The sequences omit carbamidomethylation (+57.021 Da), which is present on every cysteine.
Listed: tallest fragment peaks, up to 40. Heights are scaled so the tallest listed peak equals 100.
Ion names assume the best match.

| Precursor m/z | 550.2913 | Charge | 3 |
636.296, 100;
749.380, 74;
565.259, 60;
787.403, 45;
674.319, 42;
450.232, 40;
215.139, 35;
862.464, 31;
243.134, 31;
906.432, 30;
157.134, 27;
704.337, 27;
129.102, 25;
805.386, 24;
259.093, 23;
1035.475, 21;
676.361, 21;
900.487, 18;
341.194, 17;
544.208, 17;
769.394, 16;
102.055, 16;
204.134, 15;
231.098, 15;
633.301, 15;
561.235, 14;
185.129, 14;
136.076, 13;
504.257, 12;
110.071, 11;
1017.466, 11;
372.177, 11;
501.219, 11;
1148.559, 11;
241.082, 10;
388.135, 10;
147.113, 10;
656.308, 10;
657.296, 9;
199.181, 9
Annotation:
ion	m/z
y4	450.232
y5	565.259
y6	636.296
y7	749.380
y8	862.464
b5	561.235
b6	674.319
b7	787.403
b8	900.487
b5-NH3	544.208
b6-H2O	656.308
b6-NH3	657.296
b7-H2O	769.394
int LA-CO	157.134
int LA	185.129
Ranked matches:
* QM(ox)GLDILLLADSTSR | 0.99
Modified residues: oxidation on M2; Chemical formula: C69H121N19O25S; Precursor error: +1.2 ppm; Bond coverage: 7 of 14; Precursor neutral mass: 1647.852 Da; Order not fixed by the main ion series: Q1-D5, S12-R15

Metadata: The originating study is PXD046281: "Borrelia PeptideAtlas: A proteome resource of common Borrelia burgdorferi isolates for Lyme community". Species: Borreliella burgdorferi. Recorded for this sample: run type: fraction series; strain: B31-5A4; extract: total proteome, high pH reversed-phase fractionation; fraction: fraction 6.